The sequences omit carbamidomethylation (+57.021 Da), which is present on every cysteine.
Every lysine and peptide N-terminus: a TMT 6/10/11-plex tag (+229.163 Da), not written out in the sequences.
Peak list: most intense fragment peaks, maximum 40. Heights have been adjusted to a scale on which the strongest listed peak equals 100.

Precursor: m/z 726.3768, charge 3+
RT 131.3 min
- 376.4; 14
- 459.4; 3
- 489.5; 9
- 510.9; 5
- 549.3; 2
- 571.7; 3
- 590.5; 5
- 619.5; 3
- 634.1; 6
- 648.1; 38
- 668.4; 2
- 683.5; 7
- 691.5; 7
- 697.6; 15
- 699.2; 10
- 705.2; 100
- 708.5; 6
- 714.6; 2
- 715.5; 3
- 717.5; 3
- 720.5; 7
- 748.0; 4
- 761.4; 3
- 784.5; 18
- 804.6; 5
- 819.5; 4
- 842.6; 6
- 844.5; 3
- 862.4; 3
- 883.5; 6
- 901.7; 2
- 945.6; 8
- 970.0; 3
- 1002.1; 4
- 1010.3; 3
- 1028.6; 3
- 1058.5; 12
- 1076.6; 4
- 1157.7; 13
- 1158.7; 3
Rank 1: IELQEWEHVTCM[Oxidation]K
Conf.: 99%
Chemical formula: C90[13C]8H155N21[15N]2O28S2
Calculated monoisotopic mass: 2176.1062 Da
Intensity explained: 39%
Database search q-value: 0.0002
Fragment assignments: 648.1: b8++; 784.5: y4; 697.6: b9++; 376.4: y1; 1157.7: b7; 683.5: y3; 842.6: b5; 883.5: y5; 510.9: y6++; 748.0: b10++; 1158.7: b7 isotope; 1028.6: b6; 844.5: y11-H2O++; 668.4: y8++; 901.7: b12++

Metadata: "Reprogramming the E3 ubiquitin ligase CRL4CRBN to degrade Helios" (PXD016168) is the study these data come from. The sample analysed here came from Homo sapiens. Conditions of this sample: run type: fraction series; strain: Jurkat; material: cells; health: T-cell acute lymphoblastic leukemia cell line; time: 4 hours; tmt channels: vehicle (DMSO) x3, ALV1 1 µM, ALV2 1 µM; fraction: 24. Proteins were cut into peptides with trypsin. Recorded with CID fragmentation (instrument: Orbitrap Fusion Lumos). MS2 resolution: low (0.5 m/z tolerance).